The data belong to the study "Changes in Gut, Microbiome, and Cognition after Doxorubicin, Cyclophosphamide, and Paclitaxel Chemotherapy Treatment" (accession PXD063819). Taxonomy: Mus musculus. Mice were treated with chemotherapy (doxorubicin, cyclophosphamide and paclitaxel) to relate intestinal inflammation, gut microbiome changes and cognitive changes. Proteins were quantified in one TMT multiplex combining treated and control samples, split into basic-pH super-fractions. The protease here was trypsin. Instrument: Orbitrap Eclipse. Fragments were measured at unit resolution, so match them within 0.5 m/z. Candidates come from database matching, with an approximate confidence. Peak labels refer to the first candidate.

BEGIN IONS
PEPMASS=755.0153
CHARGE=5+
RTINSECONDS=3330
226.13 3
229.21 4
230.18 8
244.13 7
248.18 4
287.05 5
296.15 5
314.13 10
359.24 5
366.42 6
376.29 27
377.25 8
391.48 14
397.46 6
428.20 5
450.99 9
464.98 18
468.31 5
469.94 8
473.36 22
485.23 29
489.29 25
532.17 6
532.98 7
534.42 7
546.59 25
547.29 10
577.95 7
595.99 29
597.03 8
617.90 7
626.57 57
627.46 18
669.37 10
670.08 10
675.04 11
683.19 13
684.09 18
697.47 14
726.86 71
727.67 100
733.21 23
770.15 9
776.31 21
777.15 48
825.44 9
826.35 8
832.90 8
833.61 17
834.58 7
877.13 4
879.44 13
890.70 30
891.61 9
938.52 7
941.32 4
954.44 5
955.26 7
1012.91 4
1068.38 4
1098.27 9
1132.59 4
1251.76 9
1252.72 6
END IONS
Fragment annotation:
* 376.29 = y1
* 489.29 = y2
* 626.57 = y3
* 697.47 = y4
* 825.44 = y5
* 938.52 = y6
* 469.94 = y6++
* 534.42 = y7++
* 1251.76 = y9
* 733.21 = y11++
* 391.48 = b3++
* 464.98 = b4++
* 546.59 = b5++
* 595.99 = b6++
* 726.86 = b8++
* 776.31 = b9++
* 832.90 = b10++
* 890.70 = b11++
* 954.44 = b12++
* 770.15 = b16+++
* 359.24 = y1-NH3
* 669.37 = b7++ or b13-H2O+++
* 377.25 = y1 isotope
* 1252.72 = y9 isotope
Sequences that fit:
#1 [TMT6plex]-K[TMT6plex]GHFYVFDVLDQDGNIVNPSEIQAHLK[TMT6plex] | 0.99
Chemical formula: C164[13C]12H271N40[15N]3O48
Monoisotopic mass: 3770.0400 Da
Bonds covered: 18 of 26
From protein: Carnitine O-palmitoyltransferase 2, mitochondrial (Cpt2, P52825)
Residues: 248-274
Organism: Mus musculus
Stretches of unproven order: K1-H3, F7-D8, D13-I16, V17-N18, P19-S20